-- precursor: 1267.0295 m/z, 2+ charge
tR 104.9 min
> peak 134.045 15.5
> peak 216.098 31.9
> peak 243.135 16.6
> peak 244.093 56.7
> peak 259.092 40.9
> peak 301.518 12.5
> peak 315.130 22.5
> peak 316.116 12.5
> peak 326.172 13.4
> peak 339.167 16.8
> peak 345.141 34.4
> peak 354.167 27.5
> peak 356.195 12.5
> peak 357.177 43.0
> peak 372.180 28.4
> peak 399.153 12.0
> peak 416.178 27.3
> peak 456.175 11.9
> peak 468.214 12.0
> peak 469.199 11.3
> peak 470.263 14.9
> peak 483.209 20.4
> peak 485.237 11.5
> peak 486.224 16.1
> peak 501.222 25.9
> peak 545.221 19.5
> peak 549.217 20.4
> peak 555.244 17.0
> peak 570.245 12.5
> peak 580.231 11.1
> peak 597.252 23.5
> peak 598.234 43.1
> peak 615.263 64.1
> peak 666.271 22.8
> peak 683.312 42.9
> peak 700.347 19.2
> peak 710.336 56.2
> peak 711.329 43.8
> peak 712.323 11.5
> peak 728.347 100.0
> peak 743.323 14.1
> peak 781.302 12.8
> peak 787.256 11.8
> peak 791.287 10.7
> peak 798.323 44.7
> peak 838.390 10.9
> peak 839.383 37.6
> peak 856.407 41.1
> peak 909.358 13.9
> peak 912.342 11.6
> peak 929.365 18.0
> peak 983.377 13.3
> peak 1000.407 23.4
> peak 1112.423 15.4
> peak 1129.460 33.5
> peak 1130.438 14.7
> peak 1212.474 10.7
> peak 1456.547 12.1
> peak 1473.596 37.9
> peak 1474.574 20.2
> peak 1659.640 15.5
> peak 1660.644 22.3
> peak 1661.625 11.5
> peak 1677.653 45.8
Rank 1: EEIENIQPVDNEQDMAETNEAD [90%]
Formula: C101H157N27O47S; Precursor error: -0.1 ppm; Matched intensity: 65%; Bonds covered: 8 of 21; Source protein: Pinin (PNN, E1C2F2); Organism: Gallus gallus; Precursor neutral mass: 2532.044 Da; Specificity: one end was not made by the enzyme; Order not shown by the fragments: P8-E17, T18-A21
Assigned peaks: 134.045 y1 +D; 549.217 y5; 1677.653 y15; 259.092 b2 +EE; 372.180 b3 +I; 501.222 b4 +E; 615.263 b5 +N; 728.347 b6 +I; 856.407 b7 +Q; 316.116 y3-H2O; 1659.640 y15-H2O; 1660.644 y15-NH3; 354.167 b3-H2O; 483.209 b4-H2O; 597.252 b5-H2O; 598.234 b5-NH3; 710.336 b6-H2O; 711.329 b6-NH3; 838.390 b7-H2O; 839.383 b7-NH3; 216.098 int(TN); 243.135 int(EI); 244.093 int(EN); 315.130 int(NEA); 339.167 int(IEN-H2O); 345.141 int(ETN); 356.195 int(NIQ); 357.177 int(IEN); 416.178 int(AETN); 470.263 int(IENI); 485.237 int(ENIQ); 486.224 int(EIEN); 555.244 int(PVDNE)

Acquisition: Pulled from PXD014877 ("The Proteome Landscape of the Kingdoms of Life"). Automated in-StageTip (PreOmics iST) lysis, reduction and alkylation at 95 °C, trypsin/LysC digestion; eukaryotic peptides fractionated into 8 high-pH reversed-phase fractions; nanoLC on uPAC micropillar columns, label-free DDA on Q Exactive HF-X. Sample details: organism: Gallus gallus; fraction: high-pH fraction 7. The digestion used trypsin. The peptide ions were fragmented by HCD.